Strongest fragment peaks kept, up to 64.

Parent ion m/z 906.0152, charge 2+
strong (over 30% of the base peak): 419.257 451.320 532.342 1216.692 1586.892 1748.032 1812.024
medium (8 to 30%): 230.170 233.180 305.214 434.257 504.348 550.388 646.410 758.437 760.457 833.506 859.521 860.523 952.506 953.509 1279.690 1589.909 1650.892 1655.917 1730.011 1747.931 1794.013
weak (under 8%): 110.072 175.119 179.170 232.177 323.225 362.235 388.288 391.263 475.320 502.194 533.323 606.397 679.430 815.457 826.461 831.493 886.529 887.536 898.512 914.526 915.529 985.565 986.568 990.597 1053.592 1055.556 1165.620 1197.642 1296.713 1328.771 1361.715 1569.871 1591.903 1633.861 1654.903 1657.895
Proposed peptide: (tmtpro)-NLPEGVAM(ox)EVK(tmtpro)
Assignment confidence: confident, 99%
PTMs: a TMTpro tag on the N-terminus, oxidation on M8 and a TMTpro tag on K11; Monoisotopic mass: 1810.0156 Da; Precursor mass error: +0.2 ppm; Intensity explained: 35%; Bond coverage: 9 of 10; Taxon: Python bivittatus; Measured neutral mass: 1810.016 Da; Residues whose order the peaks leave open: P3-E4
Peak identities:
ion	m/z
y1	451.320
b1	419.257
b2	532.342
whole tag	305.214
y9	1279.690
a2	504.348
y5-CH4SO	833.506
y2	550.388
b4	758.437
b5	815.457
y3	679.430
b9-CH4SO	1197.642
b6 isotope	915.529
b6	914.526
b7 isotope	986.568
b10-CH4SO	1296.713
y4	826.461
b7	985.565
y8-NH3	1165.620
y10-CH4SO	1328.771
a1	391.263
y7	1053.592
a6	886.529

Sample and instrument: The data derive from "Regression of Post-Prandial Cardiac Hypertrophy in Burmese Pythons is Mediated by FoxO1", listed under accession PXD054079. The origin of the sample is Python bivittatus. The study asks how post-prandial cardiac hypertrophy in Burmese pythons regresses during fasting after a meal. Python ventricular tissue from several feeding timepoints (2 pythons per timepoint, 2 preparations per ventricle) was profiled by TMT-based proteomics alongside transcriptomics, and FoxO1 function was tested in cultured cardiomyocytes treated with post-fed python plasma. Ventricle lysed in SDS buffer, reduced/alkylated, SP3 digestion with Lys-C/trypsin, TMTpro 16-plex labelling, high-pH reversed-phase fractionation into 12 fractions, nano C18 LC on Q Exactive HF-X, HCD MS2 data-dependent top-15. Conditions of this sample: material: heart ventricle tissue; mixed: pooled feeding timepoints (TMT multiplex). The protease used was trypsin. These spectra were measured on Q Exactive HF-X. Fragments with a clear isotope pattern were recalculated as singly charged ions.